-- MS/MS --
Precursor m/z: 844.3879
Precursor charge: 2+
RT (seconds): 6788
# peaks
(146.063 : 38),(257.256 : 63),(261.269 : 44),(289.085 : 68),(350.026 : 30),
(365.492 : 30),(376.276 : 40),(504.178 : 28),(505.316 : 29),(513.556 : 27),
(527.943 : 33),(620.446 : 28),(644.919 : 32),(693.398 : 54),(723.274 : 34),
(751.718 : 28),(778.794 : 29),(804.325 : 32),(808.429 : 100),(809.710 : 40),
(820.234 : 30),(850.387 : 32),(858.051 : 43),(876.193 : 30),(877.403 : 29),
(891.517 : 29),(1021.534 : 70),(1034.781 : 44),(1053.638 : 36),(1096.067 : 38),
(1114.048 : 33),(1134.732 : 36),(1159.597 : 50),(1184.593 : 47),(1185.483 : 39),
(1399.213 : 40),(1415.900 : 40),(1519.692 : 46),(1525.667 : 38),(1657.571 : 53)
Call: (+42.01)-MDSQYNVDSTEK(+229.16)
Reliability: 99%
Competing matches: -
Formula: C67[13C]4H111N16[15N]O28S
Explained intensity: 29%
Bond coverage: 7 of 11
Protein: MARVEL domain-containing protein (MGAL_10B032406, A0A8B6BF41)
Location: 1-12
Species: Mytilus galloprovincialis
Residues whose order the peaks leave open: M1-D2, S3-Q4, N6-V7, S9-T10
Annotation: a1 146.063; b2 289.085; y1 376.276; b4 504.178; y2 505.316; y4 693.398; y5 808.429; y7 1021.534; y8 1184.593

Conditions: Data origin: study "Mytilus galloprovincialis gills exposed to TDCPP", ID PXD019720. Sample origin: Mytilus galloprovincialis. Sample conditions: run type: fraction series; material: gills; mixed conditions: control, solvent control (acetone) and TDCPP 10 µg/L at 7 and 28 days; extract: high pH reversed-phase peptide fraction; fraction: fraction 1. Cleaved with trypsin. MS/MS acquired on LTQ Orbitrap Elite.